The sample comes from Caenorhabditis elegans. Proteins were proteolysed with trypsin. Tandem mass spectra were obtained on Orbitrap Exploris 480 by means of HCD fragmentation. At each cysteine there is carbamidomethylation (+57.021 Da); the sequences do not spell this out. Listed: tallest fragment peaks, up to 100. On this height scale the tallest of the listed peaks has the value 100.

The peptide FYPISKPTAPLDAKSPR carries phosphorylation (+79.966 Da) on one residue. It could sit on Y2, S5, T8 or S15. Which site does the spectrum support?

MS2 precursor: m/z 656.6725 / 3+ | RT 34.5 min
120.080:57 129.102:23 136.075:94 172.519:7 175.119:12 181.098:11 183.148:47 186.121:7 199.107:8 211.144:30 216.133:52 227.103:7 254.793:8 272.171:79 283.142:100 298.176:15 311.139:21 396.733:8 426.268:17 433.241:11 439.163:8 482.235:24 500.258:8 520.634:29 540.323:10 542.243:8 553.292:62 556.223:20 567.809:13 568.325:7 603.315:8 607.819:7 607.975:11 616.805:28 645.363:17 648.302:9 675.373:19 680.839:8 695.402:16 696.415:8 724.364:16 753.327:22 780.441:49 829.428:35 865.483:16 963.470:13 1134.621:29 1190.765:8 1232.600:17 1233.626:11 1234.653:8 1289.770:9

Answer: S15 (FYPISKPTAPLDAKS(+79.97)PR). For y8²⁺ at 482.235, y6 at 753.327 and y8 at 963.470, S15 gives a match and placement on T8 gives none. y8²⁺ at 482.235, y11²⁺ at 616.805 and y6 at 753.327 will fit S15 but will not fit S5. The ions y8²⁺ at 482.235, y11²⁺ at 616.805 and y15²⁺ at 829.428 fit S15 and not Y2.

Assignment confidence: confident, 98%
Fragment matches: 283.142: a2 | 136.075: imm. Y | 272.171: y2 | 553.292: y15³⁺ | 120.080: imm. F | 216.133: int SK | 780.441: y15-H3PO4²⁺ | 183.148: int PI-CO | 829.428: y15²⁺ | 211.144: int PI | 1134.621: y11-H3PO4 | 616.805: y11²⁺ | 482.235: y8²⁺ | 753.327: y6 | 311.139: b2 | 675.373: y13-H3PO4²⁺ | 426.268: int PISK | 1232.600: y11 | 724.364: y13²⁺ | 865.483: y8-H3PO4 | 298.176: int PIS | 963.470: y8 | 567.809: y11-H3PO4²⁺ | 175.119: y1 | 181.098: int PT-H2O | 433.241: y8-H3PO4²⁺ | 540.323: y5-H3PO4 | 439.163: y3 | 199.107: int PT